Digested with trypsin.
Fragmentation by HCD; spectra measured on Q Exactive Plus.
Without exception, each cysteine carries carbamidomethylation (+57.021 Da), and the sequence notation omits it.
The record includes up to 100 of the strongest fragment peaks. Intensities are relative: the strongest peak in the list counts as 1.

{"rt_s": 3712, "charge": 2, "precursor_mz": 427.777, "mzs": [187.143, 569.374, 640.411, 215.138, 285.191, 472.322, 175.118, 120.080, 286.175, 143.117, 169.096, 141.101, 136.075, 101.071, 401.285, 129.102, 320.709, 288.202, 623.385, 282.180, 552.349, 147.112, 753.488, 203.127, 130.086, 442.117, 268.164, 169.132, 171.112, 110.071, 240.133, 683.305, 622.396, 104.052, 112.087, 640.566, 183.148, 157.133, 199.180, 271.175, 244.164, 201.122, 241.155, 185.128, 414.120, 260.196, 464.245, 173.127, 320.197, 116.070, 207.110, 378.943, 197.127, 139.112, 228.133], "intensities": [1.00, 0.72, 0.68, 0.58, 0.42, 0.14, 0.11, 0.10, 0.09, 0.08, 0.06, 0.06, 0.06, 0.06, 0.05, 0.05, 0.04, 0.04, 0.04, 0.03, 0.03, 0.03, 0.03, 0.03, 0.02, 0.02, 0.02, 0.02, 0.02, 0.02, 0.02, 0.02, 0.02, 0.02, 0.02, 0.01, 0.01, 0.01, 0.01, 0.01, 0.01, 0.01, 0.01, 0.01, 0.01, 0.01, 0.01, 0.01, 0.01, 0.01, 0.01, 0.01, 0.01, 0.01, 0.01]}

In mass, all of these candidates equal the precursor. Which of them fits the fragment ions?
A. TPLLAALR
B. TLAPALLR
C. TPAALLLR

The answer is B, TLAPALLR.

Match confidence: very high
Fragment assignments: {"112.087": "imm(R-NH3)", "141.101": "AP-CO internal", "157.133": "LA-CO internal", "169.096": "AP internal", "175.118": "y(1)", "185.128": "LA internal", "187.143": "a(2)", "197.127": "b(2)-H2O", "215.138": "b(2)", "240.133": "APA internal", "268.164": "b(3)-H2O", "271.175": "y(2)-NH3", "282.180": "LAP internal", "285.191": "y(5)++", "286.175": "b(3)", "288.202": "y(2)", "320.709": "y(6)++", "401.285": "y(3)", "472.322": "y(4)", "552.349": "y(5)-NH3", "569.374": "y(5)", "623.385": "y(6)-NH3", "640.411": "y(6)", "753.488": "y(7)"}